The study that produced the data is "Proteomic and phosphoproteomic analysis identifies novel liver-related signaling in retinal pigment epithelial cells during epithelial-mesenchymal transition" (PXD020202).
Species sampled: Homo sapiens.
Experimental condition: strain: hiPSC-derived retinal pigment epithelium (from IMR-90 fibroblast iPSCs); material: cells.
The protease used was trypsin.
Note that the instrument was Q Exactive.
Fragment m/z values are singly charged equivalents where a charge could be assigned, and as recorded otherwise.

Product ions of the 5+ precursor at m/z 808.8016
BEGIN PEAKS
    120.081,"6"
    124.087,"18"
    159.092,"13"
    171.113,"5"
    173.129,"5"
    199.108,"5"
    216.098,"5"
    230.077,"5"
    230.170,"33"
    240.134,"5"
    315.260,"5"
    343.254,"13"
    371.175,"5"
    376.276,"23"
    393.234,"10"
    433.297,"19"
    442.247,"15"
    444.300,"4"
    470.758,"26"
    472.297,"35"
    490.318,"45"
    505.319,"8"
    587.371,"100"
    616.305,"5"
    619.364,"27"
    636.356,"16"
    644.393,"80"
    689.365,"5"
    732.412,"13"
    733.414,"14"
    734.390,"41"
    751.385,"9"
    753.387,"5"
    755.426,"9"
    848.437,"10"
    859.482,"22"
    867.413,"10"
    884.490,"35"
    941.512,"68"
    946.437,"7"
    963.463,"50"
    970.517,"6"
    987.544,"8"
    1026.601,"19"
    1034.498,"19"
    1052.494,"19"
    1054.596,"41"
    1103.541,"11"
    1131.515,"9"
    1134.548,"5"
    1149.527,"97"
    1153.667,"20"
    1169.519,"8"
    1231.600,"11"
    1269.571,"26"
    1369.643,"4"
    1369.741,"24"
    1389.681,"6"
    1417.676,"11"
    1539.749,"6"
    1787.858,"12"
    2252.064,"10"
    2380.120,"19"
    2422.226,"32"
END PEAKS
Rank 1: (+229.16)-IEFDNDADPTSESK(+229.16)EDQWMGVTVQSQGPGGK(+229.16)
Certainty: secure, 99%
Modifications: a TMT 6/10/11-plex tag on the N-terminus, a TMT 6/10/11-plex tag on K14 and a TMT 6/10/11-plex tag on K31 | Elemental formula: C165[13C]12H274N41[15N]3O61S | Bonds covered: 17 of 30 | From protein: Integrin alpha-6 (ITGA6, P23229) | Protein positions: 97-127 | Species: Homo sapiens
Fragment assignments:
BEGIN PEAKS
    120.081,"6" "immonium F"
    124.087,"18" "n/a"
    159.092,"13" "immonium W"
    171.113,"5" "int. PT-CO"
    173.129,"5" "n/a"
    199.108,"5" "int. PT"
    216.098,"5" "int. QS"
    230.077,"5" "int. DN"
    230.170,"33" "cleaved tag"
    240.134,"5" "n/a"
    315.260,"5" "a1"
    343.254,"13" "b1"
    371.175,"5" "n/a"
    376.276,"23" "y1"
    393.234,"10" "n/a"
    433.297,"19" "y2"
    442.247,"15" "n/a"
    444.300,"4" "a2"
    470.758,"26" "n/a"
    472.297,"35" "b2"
    490.318,"45" "y3"
    505.319,"8" "n/a"
    587.371,"100" "y4"
    616.305,"5" "n/a"
    619.364,"27" "b3"
    636.356,"16" "n/a"
    644.393,"80" "y5"
    689.365,"5" "int. SK(+229.16)ED"
    732.412,"13" "n/a"
    733.414,"14" "n/a"
    734.390,"41" "b4"
    751.385,"9" "n/a"
    753.387,"5" "n/a"
    755.426,"9" "y6-NH3"
    848.437,"10" "b5"
    859.482,"22" "y7"
    867.413,"10" "n/a"
    884.490,"35" "n/a"
    941.512,"68" "n/a"
    946.437,"7" "b6-NH3"
    963.463,"50" "b6"
    970.517,"6" "y8-NH3"
    987.544,"8" "y8"
    1026.601,"19" "n/a"
    1034.498,"19" "b7"
    1052.494,"19" "n/a"
    1054.596,"41" "n/a"
    1103.541,"11" "n/a"
    1131.515,"9" "b8-H2O"
    1134.548,"5" "n/a"
    1149.527,"97" "b8"
    1153.667,"20" "n/a"
    1169.519,"8" "n/a"
    1231.600,"11" "n/a"
    1269.571,"26" "n/a"
    1369.643,"4" "n/a"
    1369.741,"24" "n/a"
    1389.681,"6" "n/a"
    1417.676,"11" "n/a"
    1539.749,"6" "n/a"
    1787.858,"12" "n/a"
    2252.064,"10" "b16"
    2380.120,"19" "b17"
    2422.226,"32" "n/a"
END PEAKS